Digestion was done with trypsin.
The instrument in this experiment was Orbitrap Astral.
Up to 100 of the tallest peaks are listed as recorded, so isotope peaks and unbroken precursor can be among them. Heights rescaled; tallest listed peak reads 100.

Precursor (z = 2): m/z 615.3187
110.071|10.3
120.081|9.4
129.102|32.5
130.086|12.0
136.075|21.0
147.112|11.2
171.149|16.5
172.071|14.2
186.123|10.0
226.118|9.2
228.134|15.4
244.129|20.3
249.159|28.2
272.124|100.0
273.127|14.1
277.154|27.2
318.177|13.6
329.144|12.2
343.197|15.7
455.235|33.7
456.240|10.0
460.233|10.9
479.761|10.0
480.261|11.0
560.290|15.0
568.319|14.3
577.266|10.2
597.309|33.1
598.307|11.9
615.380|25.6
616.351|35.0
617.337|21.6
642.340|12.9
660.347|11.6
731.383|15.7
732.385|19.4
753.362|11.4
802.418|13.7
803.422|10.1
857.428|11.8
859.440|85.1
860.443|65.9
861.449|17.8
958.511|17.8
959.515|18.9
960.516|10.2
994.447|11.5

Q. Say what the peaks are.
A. y1 at 147.11, y3 at 318.18, y4 at 455.24, y5 at 568.32, y6 at 731.38, y7 at 802.42, y8 at 859.44, y9 at 958.51, y9^2 at 479.76, b3 at 272.12, y1-H2O at 129.10, y1-NH3 at 130.09, a3 at 244.13, int GN at 172.07, int VGA at 228.13, int YL-CO at 249.16, int YL at 277.15, imm H at 110.07, imm Y at 136.08, b3 M+1 at 273.13, y4 M+1 at 456.24, y9^2 M+1 at 480.26, y7 M+1 at 803.42, y8 M+1 at 860.44, y8 M+2 at 861.45, y9 M+1 at 959.52, y9 M+2 at 960.52

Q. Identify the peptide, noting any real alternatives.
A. GDVVGAYLHGNK (confidence 99%)

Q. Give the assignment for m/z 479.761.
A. m/z 479.761 is labelled y9^2, which refers to the last 9 residues (VGAYLHGNK), charge 2+.

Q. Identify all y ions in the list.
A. y1, y3, y4, y5, y6, y7, y8 and y9.

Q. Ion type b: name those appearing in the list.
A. b3.